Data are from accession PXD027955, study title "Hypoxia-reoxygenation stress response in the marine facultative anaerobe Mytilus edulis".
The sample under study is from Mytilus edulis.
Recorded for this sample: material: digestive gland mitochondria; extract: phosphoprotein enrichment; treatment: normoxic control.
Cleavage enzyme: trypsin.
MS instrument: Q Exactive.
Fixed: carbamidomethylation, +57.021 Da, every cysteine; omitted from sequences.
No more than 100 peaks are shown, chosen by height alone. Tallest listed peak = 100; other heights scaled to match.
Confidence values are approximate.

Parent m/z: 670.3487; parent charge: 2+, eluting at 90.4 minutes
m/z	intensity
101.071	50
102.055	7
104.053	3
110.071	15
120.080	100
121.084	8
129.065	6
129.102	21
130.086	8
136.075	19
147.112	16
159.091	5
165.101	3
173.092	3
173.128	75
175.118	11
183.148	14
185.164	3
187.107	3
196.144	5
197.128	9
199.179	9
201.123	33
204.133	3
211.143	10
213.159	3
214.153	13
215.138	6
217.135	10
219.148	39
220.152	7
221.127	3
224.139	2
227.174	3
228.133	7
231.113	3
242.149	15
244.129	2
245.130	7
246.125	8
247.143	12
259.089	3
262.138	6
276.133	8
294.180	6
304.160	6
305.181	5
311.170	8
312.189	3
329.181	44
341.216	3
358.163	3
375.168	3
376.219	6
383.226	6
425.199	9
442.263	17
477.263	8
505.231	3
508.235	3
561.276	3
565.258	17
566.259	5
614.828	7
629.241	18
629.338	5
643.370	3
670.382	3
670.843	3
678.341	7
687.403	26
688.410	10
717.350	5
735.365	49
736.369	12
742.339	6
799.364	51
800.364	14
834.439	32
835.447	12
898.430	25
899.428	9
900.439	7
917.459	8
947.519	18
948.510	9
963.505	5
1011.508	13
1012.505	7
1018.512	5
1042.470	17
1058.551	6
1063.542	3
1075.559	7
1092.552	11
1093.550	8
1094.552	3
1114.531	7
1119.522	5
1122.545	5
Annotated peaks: 147.112: y1 +K, 262.138: y2 +D, 425.199: y3 +Y, 742.339: y6 +LGM[+15.9949], 799.364: y7 +G, 898.430: y8 +V, 1011.508: y9 +L, 201.123: b2 +SL, 329.181: b3 +Q, 442.263: b4 +L, 129.102: y1-H2O, 130.086: y1-NH3, 244.129: y2-H2O, 508.235: y4-CH4SO, 565.258: y5-CH4SO, 678.341: y6-CH4SO, 735.365: y7-CH4SO, 947.519: y9-CH4SO, 1122.545: y10-NH3, 561.276: y10-H2O^2, 311.170: b3-H2O, 173.128: a2, 228.133: int(GLG), 341.216: int(QLV), 375.168: int(GLGM[+15.9949]), 101.071: immonium Q, 104.053: immonium M, 136.075: immonium Y, 566.259: y5-CH4SO isotope, 736.369: y7-CH4SO isotope, 800.364: y7 isotope, 899.428: y8 isotope, 900.439: y8 2nd isotope, 1012.505: y9 isotope
Sequences that fit:
* SLQLVGLGM[+15.9949]YDK | 0.99
Mods: oxidation on M9
Elemental formula: C59H98N14O19S
Calculated mass: 1338.6853 Da
Mass error: -1.9 ppm
Bonds covered: 8 of 11
Source protein: MRPS27 (MEDL_52576, A0A8S3UC83)
Protein's organism: Mytilus edulis
Probably mixed in: FVEEFPLTATGK [z=2] - 204.133: y2, 247.143: b2, 305.181: y3, 376.219: y4, 477.263: y5, 687.403: y7, 963.505: y9, 1092.552: y10